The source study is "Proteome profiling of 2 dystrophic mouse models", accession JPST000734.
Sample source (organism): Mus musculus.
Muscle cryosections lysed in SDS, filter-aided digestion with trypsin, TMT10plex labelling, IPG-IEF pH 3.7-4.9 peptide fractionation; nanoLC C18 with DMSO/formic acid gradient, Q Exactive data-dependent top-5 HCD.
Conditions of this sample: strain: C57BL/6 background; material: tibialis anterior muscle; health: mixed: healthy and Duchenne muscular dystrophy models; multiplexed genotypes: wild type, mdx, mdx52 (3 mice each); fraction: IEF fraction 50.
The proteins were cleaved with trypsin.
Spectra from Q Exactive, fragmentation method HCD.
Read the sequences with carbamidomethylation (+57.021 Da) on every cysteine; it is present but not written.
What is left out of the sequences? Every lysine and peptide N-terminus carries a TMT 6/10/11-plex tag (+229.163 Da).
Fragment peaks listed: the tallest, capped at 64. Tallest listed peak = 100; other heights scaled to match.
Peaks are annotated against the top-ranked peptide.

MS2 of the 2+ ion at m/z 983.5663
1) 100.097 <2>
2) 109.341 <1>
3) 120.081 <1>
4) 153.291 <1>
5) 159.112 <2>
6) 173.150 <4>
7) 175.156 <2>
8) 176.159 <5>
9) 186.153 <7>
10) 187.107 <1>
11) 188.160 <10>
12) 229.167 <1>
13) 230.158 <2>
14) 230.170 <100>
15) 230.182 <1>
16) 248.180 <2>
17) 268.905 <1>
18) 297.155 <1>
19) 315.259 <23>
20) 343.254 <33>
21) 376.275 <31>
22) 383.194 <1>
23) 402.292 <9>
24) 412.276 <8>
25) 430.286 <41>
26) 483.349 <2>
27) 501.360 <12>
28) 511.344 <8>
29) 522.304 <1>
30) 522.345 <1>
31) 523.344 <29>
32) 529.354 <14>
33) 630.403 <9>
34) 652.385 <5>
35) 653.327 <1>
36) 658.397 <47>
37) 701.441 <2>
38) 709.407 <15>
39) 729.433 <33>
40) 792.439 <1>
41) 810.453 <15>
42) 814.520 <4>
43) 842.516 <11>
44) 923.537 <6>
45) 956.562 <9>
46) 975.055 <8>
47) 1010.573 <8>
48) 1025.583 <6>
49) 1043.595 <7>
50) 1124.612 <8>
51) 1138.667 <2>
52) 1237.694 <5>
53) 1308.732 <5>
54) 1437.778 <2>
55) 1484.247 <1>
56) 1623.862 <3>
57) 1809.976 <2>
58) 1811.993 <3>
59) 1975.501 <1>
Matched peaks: 376.275: y(1) +K, 523.344: y(2) +F, 652.385: y(3) +E, 709.407: y(4) +G, 810.453: y(5) +T, 923.537: y(6) +L, 1010.573: y(7) +S, 1124.612: y(8) +N, 1237.694: y(9) +L, 1308.732: y(10) +A, 1437.778: y(11) +E, 1623.862: y(13) +SV, 343.254: b(1) +L, 430.286: b(2) +S, 529.354: b(3) +V, 658.397: b(4) +E, 729.433: b(5) +A, 842.516: b(6) +L, 956.562: b(7) +N, 1043.595: b(8) +S, 792.439: y(5)-H2O, 412.276: b(2)-H2O, 511.344: b(3)-H2O, 1025.583: b(8)-H2O, 1138.667: b(9)-H2O, 315.259: a(1), 402.292: a(2), 501.360: a(3), 630.403: a(4), 701.441: a(5), 814.520: a(6), 975.055: precursor-NH3^2, 159.112: int SV-CO, 187.107: int SV, 120.081: Imm-F, 230.170: cleaved tag
Best hit: LSVEALNSLTGEFK
How sure: near certain
PTMs: only the fixed ones | Calculated monoisotopic mass: 1965.1188 Da | Matched intensity: 91% | Bond coverage: 13 of 13 | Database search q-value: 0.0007 | From protein: Creatine kinase M-type (Ckm, P07310) | Taxon: Mus musculus | Residues whose order the peaks leave open: none